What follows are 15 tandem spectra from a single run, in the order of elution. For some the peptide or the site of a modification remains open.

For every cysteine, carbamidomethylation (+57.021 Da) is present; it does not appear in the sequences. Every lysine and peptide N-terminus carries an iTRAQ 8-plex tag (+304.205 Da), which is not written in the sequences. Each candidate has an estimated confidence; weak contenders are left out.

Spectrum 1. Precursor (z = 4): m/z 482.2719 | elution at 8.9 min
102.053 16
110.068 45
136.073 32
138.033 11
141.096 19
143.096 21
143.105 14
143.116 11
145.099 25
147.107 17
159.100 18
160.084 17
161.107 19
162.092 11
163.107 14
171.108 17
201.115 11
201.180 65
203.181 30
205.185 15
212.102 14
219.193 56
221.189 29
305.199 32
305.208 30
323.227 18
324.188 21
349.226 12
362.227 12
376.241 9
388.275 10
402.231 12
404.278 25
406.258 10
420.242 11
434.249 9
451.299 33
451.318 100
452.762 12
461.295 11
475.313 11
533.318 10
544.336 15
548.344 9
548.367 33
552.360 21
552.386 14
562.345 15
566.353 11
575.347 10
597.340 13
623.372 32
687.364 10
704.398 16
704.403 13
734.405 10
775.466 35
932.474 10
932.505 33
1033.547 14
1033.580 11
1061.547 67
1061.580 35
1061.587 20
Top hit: RADGVEEIEGDK (probable, 95%)
Precursor error: +14.0 ppm; Intensity explained: 24%; Residues whose order the peaks leave open: R1-D3, I8-E9
Peak identities: [(324.188, "b3^2+"), (402.231, "b5^2+"), (451.318, "y1"), (548.344, "y2-18"), (566.353, "y2"), (623.372, "y3"), (687.364, "b4-17"), (704.398, "b4"), (734.405, "y4-18"), (932.505, "b6"), (1061.547, "b7")]

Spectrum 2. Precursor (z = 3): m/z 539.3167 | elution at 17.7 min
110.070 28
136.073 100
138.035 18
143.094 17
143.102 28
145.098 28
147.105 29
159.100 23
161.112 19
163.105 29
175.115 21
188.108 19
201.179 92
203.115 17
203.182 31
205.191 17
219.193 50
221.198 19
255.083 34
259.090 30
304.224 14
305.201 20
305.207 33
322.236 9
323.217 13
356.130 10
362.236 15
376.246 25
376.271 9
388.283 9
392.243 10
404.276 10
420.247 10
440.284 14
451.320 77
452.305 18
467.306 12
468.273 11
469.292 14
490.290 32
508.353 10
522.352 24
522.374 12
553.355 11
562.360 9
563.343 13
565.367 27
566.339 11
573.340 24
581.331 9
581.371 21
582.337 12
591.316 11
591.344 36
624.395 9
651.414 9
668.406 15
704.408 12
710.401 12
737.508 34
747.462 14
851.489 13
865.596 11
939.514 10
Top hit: ANTLFNEAK (favoured, 80%)
Peak identities: [(376.246, "b1"), (451.320, "y1"), (490.290, "b2"), (522.352, "y2"), (563.343, "a3"), (573.340, "b3-18"), (591.344, "b3"), (851.489, "b5")]

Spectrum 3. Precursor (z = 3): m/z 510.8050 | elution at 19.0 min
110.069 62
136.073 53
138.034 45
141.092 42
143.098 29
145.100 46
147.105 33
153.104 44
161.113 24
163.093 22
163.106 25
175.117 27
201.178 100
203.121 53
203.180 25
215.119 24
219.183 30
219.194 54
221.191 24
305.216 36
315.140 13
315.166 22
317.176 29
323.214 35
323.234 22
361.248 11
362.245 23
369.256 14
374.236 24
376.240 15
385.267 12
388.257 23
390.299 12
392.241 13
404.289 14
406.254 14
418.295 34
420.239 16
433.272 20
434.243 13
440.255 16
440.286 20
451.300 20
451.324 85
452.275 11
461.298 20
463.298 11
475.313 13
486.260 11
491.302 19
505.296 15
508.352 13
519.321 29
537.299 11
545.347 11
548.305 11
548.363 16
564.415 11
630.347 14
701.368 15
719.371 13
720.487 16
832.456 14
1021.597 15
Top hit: unidentified

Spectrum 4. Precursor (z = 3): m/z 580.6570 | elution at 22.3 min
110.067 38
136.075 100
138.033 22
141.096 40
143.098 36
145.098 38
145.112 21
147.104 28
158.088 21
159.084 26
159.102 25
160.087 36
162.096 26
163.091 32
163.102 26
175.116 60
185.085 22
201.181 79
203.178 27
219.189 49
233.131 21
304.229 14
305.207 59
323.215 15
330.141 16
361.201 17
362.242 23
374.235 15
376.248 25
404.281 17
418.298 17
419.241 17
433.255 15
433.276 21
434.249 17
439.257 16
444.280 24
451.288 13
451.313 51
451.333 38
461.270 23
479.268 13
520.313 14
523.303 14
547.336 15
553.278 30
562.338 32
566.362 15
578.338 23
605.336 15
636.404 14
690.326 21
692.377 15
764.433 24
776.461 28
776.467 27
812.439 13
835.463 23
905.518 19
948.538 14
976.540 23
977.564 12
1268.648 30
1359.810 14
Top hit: QSPFLSRALFNR (favoured, 75%)
Peak identities: [(433.276, "b1"), (520.313, "b2"), (764.433, "b4"), (776.461, "y6")]

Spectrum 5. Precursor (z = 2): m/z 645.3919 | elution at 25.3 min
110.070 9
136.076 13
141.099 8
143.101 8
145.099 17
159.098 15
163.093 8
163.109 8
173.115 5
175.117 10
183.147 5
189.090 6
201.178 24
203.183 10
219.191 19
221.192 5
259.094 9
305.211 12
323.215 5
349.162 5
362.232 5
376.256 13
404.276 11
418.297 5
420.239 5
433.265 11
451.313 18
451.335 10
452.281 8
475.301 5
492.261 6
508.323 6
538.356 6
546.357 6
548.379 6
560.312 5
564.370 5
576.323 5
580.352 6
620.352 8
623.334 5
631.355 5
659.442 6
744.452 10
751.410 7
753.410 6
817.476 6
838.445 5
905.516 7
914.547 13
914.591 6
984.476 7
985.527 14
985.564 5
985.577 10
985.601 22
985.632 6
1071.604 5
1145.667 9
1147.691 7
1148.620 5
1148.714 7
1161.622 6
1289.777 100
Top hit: AGIIASLNAR (favoured, 80%)
Peak identities: [(175.117, "y1"), (305.211, "tag ion"), (376.256, "b1"), (433.265, "b2"), (546.357, "b3"), (560.312, "y5"), (631.355, "y6"), (659.442, "b4"), (914.547, "y9")]

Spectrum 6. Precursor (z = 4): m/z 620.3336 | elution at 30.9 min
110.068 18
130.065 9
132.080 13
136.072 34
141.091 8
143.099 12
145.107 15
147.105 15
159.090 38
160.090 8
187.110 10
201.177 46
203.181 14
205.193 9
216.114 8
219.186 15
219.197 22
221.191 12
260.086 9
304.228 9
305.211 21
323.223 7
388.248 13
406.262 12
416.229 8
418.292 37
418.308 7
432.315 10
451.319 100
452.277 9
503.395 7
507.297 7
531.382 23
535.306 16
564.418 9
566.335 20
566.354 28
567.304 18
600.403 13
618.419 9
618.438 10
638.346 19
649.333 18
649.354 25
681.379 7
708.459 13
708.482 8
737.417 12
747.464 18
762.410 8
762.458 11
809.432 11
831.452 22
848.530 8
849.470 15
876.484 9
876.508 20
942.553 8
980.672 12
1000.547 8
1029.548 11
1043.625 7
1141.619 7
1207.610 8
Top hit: unidentified

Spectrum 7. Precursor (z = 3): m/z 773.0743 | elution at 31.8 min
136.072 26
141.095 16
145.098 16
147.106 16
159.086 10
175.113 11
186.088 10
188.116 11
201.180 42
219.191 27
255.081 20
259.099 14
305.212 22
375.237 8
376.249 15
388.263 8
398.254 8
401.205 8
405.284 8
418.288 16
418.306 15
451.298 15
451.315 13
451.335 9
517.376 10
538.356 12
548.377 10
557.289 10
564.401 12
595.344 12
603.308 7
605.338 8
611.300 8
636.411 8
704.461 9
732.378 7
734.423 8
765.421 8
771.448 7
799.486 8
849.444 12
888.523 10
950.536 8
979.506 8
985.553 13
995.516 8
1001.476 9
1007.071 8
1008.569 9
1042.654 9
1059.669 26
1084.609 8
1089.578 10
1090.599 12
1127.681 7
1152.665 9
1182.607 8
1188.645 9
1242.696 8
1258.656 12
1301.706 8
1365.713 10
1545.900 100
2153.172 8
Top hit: none found

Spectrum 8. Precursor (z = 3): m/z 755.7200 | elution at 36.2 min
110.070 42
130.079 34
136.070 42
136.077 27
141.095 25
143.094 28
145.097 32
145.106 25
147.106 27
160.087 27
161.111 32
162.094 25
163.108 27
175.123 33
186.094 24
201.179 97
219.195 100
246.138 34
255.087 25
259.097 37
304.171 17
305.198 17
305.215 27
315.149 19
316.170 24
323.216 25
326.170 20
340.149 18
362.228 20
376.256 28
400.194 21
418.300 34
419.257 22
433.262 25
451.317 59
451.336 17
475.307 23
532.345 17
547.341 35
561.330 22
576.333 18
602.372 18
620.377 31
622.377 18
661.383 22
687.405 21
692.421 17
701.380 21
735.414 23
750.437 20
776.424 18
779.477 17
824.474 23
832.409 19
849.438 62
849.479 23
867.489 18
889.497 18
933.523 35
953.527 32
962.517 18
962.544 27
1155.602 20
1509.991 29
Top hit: no peptide assigned

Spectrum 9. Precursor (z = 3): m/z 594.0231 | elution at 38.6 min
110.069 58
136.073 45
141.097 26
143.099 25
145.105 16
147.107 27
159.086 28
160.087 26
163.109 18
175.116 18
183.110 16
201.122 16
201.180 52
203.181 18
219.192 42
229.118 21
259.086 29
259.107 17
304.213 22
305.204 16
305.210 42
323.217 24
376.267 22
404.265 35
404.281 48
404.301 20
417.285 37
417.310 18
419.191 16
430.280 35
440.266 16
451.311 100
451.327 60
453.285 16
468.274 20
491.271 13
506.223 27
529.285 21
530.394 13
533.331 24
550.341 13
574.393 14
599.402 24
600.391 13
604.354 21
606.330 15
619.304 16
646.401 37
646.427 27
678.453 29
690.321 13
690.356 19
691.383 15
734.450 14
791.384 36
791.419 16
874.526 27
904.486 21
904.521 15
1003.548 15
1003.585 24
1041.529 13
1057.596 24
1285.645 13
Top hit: VELLDEVQVK (favoured, 80%)
Peak identities: [(404.281, "b1"), (451.311, "y1"), (533.331, "b2"), (646.401, "b3"), (678.453, "y3"), (874.526, "b5"), (1003.548, "b6"), (1003.585, "y6-18")]
Likely co-fragmented peptide: ILSTEEIDEHLTAISERD/4 at m/z 594.56, with y3 419.191, y4 506.223, y5 619.304, y9 1041.529

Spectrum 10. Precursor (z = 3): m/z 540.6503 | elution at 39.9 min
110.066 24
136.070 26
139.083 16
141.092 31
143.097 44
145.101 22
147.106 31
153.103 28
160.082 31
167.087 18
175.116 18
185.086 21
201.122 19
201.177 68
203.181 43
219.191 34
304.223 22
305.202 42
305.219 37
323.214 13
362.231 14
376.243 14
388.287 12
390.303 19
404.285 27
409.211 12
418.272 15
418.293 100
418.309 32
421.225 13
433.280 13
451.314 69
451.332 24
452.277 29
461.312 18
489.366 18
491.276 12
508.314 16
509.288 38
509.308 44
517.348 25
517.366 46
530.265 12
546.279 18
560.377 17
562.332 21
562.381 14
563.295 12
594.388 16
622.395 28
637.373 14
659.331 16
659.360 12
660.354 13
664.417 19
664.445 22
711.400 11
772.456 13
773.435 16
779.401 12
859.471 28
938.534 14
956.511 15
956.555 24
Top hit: LVFPSLIQENR (uncertain, 50%)
Peak identities: [(175.116, "y1"), (390.303, "a1"), (418.293, "b1"), (421.225, "y7-18^2+"), (489.366, "a2"), (517.366, "b2"), (659.360, "y5"), (664.445, "b3"), (859.471, "y7"), (956.511, "y8")]

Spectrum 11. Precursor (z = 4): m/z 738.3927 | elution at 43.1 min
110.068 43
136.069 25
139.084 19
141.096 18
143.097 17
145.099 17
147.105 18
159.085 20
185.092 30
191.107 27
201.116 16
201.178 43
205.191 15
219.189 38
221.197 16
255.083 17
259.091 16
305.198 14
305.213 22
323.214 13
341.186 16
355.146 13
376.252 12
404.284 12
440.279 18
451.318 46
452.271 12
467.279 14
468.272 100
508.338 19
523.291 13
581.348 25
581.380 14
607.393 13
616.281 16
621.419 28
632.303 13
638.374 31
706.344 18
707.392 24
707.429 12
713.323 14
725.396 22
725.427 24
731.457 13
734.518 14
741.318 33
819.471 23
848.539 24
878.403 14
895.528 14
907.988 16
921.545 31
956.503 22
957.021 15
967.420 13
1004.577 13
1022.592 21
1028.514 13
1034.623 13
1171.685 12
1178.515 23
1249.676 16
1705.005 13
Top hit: none found

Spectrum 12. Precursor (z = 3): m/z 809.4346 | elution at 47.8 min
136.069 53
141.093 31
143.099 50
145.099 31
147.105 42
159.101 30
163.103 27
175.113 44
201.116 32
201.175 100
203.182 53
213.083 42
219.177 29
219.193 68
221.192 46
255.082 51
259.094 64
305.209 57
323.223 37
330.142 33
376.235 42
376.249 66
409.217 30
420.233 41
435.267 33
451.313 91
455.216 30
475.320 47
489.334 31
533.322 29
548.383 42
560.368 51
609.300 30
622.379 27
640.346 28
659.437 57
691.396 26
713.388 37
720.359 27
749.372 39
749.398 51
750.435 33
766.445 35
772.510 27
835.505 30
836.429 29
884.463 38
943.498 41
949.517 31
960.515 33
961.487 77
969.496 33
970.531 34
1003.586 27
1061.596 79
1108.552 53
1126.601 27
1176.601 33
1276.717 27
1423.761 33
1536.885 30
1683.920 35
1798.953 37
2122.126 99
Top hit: ALAVLASASSVSTEREDFLR (favoured, 80%)
Peak identities: [(305.209, "tag ion"), (376.249, "b1"), (409.217, "y6-18^2+"), (435.267, "y3"), (489.334, "b2"), (560.368, "b3"), (659.437, "b4"), (772.510, "b5"), (969.496, "y18^2+"), (1126.601, "b19^2+")]

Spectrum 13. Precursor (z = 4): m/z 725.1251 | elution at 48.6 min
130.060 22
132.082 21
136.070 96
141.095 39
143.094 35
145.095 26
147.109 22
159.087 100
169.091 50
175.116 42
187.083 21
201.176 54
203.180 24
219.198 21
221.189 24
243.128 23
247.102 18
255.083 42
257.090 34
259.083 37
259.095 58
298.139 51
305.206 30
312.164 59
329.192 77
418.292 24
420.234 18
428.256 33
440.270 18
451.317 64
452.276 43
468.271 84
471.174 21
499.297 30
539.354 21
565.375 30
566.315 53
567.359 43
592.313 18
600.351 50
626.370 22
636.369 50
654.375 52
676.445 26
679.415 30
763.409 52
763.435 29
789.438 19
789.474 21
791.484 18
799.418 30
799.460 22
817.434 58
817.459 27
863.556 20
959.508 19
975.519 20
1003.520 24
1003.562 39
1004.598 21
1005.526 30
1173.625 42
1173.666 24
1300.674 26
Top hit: none found
A peptide near this m/z would explain some peaks: YVSYWPAELYTAVPGR/3 at m/z 726.04, with y3 329.192, y5 499.297, y6 600.351, b3 654.375, y7 763.409, b4 817.434, b5 1003.520, y11 1173.625

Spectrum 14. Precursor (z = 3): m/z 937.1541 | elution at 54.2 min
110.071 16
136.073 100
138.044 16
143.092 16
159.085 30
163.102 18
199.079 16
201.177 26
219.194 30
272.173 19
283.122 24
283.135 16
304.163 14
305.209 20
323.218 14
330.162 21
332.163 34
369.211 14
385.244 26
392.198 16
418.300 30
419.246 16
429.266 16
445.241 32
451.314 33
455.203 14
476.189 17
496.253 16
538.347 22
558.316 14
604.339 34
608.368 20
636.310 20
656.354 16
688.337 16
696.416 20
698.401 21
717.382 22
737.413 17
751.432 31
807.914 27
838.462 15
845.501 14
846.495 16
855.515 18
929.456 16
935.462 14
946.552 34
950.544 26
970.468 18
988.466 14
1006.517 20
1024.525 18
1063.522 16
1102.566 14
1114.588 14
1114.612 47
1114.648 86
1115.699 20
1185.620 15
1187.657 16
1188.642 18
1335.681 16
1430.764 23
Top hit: DAFISLSASSLADLPAGSVVGTASLR (uncertain, 60%); else HYDLICNRQEAHESTLSK (outside chance, 10%)
More than one peptide fits the precursor and some of the fragments.
Peak identities for the first candidate: [(604.339, "y6"), (751.432, "b4"), (838.462, "b5"), (1114.612, "y12")]

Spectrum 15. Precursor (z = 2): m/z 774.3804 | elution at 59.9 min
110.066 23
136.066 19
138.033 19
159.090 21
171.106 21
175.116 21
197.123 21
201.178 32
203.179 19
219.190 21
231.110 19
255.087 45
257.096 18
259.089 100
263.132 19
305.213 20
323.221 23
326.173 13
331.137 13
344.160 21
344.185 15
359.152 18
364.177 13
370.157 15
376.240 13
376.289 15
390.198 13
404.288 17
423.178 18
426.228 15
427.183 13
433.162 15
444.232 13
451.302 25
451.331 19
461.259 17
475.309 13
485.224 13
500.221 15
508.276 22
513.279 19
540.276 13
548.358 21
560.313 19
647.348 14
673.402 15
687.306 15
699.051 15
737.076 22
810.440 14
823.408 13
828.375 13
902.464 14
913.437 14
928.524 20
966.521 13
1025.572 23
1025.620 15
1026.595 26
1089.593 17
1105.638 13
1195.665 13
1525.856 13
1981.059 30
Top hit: not identified

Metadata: Sample species: Arachis hypogaea. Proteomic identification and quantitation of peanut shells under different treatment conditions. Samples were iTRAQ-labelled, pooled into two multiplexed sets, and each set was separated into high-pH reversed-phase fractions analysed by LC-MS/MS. iTRAQ-labelled peptides pooled, fractionated by high-pH (pH 9.8) reversed-phase HPLC on a Prominence system, fractions analysed on a TripleTOF 5600. Sample details: run type: fraction series; material: shell; extract: high-pH reversed-phase peptide fraction; itraq channels: mixed treatment conditions. Protein digestion was performed with trypsin. Mass spectrometer used: TripleTOF 5600.